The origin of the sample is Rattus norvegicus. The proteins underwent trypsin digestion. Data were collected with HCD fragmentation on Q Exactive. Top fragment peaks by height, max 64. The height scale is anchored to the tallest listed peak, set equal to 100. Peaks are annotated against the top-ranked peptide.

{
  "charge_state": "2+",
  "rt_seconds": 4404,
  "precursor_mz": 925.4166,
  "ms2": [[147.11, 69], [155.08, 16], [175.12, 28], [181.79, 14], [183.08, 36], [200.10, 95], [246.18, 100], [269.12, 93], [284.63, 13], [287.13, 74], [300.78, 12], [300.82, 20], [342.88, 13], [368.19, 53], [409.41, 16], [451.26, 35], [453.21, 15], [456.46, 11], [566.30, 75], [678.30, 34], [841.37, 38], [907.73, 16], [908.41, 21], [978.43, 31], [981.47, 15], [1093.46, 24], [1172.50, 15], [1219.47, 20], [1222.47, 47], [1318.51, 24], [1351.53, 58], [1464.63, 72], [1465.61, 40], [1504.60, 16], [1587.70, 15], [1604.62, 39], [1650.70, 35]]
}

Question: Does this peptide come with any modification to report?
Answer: No, none.

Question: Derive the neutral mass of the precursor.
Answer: First m/z − 1.00728, then × 2: 1848.819 Da.

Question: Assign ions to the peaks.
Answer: 147.11 is y1 +K, 246.18 is y2 +V, 678.30 is y6, 841.37 is y7 +Y, 978.43 is y8 +H, 1093.46 is y9 +D, 1351.53 is y11 +EE, 1464.63 is y12 +L, 1650.70 is y14 +SV, 200.10 is b2 +AQ, 287.13 is b3 +S, 183.08 is b2-NH3, 269.12 is b3-H2O, 368.19 is b4-H2O

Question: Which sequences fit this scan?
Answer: AQSVLEEDHYGMEDVK, probability 0.99

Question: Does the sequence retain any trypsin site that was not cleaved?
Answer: Missed cleavages: none.